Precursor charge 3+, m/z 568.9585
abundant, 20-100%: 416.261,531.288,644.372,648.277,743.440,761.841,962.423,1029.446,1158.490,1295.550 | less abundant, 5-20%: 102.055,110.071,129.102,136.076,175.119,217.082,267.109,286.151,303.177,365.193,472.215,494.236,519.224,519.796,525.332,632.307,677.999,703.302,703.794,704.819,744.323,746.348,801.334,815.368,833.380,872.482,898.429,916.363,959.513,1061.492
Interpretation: GKGM(ox)ELNSEVLDIQR
Assignment confidence: 0.99
PTMs: oxidation on M4
Theoretical neutral mass: 1703.8512 Da
Precursor error: +1.4 ppm
Explained intensity: 54%
Protein match: Nebulette (NEBL, O76041)
Residues: 422-436
Organism: Homo sapiens
Neutral mass: 1703.854 Da
Stretches of unproven order: G1-E5
Annotation: 102.055 E immonium, 175.119 y1, 217.082 int. SE, 286.151 y2-NH3, 303.177 y2, 416.261 y3, 519.224 b5, 531.288 y4, 632.307 b6, 644.372 y5, 743.440 y6, 746.348 b7, 815.368 b8-H2O, 833.380 b8, 872.482 y7, 898.429 b9-CH4SO, 959.513 y8, 962.423 b9, 1061.492 b10

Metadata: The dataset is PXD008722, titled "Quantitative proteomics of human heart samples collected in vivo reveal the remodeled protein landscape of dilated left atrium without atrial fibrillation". The material is from Homo sapiens. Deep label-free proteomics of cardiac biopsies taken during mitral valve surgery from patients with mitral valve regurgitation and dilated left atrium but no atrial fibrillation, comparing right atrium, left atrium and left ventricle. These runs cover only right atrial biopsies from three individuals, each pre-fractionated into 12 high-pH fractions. Sample details: material: right atrium biopsy; clinical group: mitral valve regurgitation; fraction: 7. enzyme=trypsin. Acquisition details: instrument Q Exactive, fragmentation HCD.